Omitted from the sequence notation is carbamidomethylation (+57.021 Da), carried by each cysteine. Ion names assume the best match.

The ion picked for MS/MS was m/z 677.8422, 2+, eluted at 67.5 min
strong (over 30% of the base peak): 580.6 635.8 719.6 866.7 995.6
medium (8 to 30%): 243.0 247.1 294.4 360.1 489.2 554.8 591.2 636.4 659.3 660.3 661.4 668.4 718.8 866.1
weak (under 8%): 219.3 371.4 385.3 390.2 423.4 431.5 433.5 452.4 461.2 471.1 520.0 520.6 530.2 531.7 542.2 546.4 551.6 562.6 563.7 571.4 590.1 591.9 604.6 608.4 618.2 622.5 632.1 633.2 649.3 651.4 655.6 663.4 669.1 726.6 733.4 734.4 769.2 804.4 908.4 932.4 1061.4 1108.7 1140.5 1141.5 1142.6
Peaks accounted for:
719.6: y6+
866.7: y7+
995.6: y8+
554.8: y9++
489.2: b4+
636.4: b5+
360.1: b3+
247.1: b2+
294.4: y2+
461.2: a4+
423.4: y3+
1108.7: y9+
622.5: y5+
932.4: b8+
1061.4: b9+
804.4: b7+
551.6: y4+
733.4: b6+
Putative IDs:
1. DMLEFPAQELR[Label:13C(6)] 0.99
Modifications: a heavy SILAC label on R11
Formula: C53[13C]6H93N15O19S
Theoretical neutral mass: 1353.6694 Da
Precursor mass error: +0.3 ppm
Matched intensity: 53%
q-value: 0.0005
Source protein: Transcription elongation factor SPT5 (Supt5h, O55201)
Location: 457-467
Taxon: Mus musculus
Measured neutral mass: 1353.670 Da

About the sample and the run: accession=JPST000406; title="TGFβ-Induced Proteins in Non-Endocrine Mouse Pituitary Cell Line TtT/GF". In terms of species, the sample is from Mus musculus. Sample conditions: strain: TtT/GF; material: cultured cells; silac mix: vehicle (light) and TGFβ (heavy); fraction: fraction 1. Enzymatic digestion was performed using trypsin. MS/MS acquired on LTQ Orbitrap. Fragment tolerance: 0.5 m/z.